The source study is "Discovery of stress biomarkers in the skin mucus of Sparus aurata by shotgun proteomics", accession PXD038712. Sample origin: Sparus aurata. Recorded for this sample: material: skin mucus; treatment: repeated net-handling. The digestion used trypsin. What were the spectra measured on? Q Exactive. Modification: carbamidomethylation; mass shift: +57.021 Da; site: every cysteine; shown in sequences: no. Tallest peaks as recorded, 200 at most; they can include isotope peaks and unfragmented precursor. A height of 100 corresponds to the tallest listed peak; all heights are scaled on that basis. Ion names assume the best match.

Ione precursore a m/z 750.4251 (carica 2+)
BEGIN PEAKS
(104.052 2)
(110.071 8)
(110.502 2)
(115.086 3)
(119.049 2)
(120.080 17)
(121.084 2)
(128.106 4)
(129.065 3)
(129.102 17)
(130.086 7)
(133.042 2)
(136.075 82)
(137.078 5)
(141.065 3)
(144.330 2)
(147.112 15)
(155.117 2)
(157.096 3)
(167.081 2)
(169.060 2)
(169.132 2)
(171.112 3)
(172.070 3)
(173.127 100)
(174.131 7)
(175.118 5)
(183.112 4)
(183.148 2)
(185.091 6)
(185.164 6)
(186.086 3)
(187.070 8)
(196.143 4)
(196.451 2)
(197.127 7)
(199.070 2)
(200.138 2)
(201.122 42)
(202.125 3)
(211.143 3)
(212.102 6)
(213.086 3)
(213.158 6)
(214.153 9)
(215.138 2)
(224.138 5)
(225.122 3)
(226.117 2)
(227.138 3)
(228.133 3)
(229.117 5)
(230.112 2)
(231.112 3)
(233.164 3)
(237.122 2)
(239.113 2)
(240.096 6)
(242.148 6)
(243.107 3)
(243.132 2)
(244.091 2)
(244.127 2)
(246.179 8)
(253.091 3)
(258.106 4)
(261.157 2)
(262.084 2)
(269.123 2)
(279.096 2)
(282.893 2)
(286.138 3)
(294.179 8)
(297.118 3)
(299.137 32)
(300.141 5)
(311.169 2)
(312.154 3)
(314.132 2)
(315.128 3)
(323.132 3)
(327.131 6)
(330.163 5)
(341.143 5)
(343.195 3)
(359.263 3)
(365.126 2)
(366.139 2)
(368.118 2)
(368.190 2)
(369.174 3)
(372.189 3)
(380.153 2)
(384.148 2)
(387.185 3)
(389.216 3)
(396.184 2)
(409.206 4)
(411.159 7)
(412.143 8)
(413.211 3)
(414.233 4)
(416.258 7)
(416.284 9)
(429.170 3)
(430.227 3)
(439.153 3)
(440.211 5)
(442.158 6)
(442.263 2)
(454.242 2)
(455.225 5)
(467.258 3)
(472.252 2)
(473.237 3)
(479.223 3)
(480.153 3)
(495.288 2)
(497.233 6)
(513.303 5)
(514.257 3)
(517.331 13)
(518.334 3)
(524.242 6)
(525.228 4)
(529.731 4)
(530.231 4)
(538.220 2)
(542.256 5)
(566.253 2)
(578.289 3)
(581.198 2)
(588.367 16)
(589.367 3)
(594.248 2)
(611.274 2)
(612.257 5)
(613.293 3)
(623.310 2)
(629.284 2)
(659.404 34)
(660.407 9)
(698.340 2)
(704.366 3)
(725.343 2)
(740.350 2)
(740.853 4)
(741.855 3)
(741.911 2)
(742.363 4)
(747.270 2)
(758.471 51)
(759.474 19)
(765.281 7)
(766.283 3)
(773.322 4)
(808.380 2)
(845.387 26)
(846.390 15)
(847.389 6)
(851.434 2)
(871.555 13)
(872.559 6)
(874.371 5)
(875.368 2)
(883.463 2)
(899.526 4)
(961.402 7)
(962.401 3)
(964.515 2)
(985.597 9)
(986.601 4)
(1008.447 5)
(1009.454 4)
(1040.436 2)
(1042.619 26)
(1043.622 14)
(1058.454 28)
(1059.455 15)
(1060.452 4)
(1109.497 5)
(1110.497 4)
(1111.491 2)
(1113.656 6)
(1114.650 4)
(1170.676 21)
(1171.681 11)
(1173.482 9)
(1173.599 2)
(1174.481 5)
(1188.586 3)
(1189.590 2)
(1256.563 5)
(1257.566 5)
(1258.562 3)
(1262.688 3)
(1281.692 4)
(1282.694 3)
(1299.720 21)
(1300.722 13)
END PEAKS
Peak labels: a2 at 173.127 | y8 at 758.471 | b2 at 201.122 | y7 at 659.404 | y11 at 1042.619 | y13 at 1170.676 | y14 at 1299.720 | y8 M+1 at 759.474 | y1-H2O at 129.102 | y6 at 588.367 | y1 at 147.112 | y11 M+1 at 1043.622 | y5 at 517.331 | y9 at 871.555 | y14 M+1 at 1300.722 | y13 M+1 at 1171.681 | y7 M+1 at 660.407 | y10 at 985.597 | y4 at 416.284 | int. EG at 187.070 | y2 at 246.179 | y1-NH3 at 130.086 | a2 M+1 at 174.131 | int. VAA at 242.148 | y12 at 1113.656 | int. IV-CO at 185.164 | int. IV at 213.158 | y9 M+1 at 872.559 | int. ATG-H2O at 212.102 | int. EGA-H2O at 240.096 | b6-H2O at 497.233 | y11-NH3++ at 513.303 | b3 at 330.163 | b7-NH3 at 612.257 | b5-H2O at 440.211 | int. VE at 229.117 | y10 M+1 at 986.601 | b8 at 742.363 | int. EGA at 258.106 | y12 M+1 at 1114.650 | b2-H2O at 183.112 | int. GA at 129.065 | int. GAG at 186.086 | b2 M+1 at 202.125 | int. AGN at 243.107 | b4-H2O at 369.174 | int. NI at 228.133 | b4 at 387.185 | b3-H2O at 312.154 | y5 M+1 at 518.334 | int. VAAT at 343.195 | int. GN at 172.070 | y6 M+1 at 589.367 | int. VEG at 286.138 | int. VA at 171.112 | y3 at 359.263 | int. EGAG at 315.128 | int. AAT-H2O at 226.117 | int. AAT at 244.127 | int. EG-H2O at 169.060 | int. ATG at 230.112 | int. NI-CO at 200.138 | b8-NH3 at 725.343 | b7-H2O at 611.274 | b7 at 629.284 | precursor-NH3++ at 741.911
Peptide candidates:
1) TVEGAGNIVAATGLVK [firm, 99%]
Molecular formula: C65H114N18O22
Error: +0.1 ppm
Intensity explained: 50%
Protein match: Alpha-synuclein-like (LOC115593266, A0A671VE22)
Residues the ladder does not order: T1-V2
Apparently also in the isolation window: YYDPSTCGFDFK, charge 2, m/z 750.31; its peaks: y2 at 294.179 | b2 at 327.131 | y3 at 409.206 | b3 at 442.158 | y5 at 613.293 | y6 at 773.322 | y7 at 874.371 | y8 at 961.402 | y9 at 1058.454 | y10 at 1173.482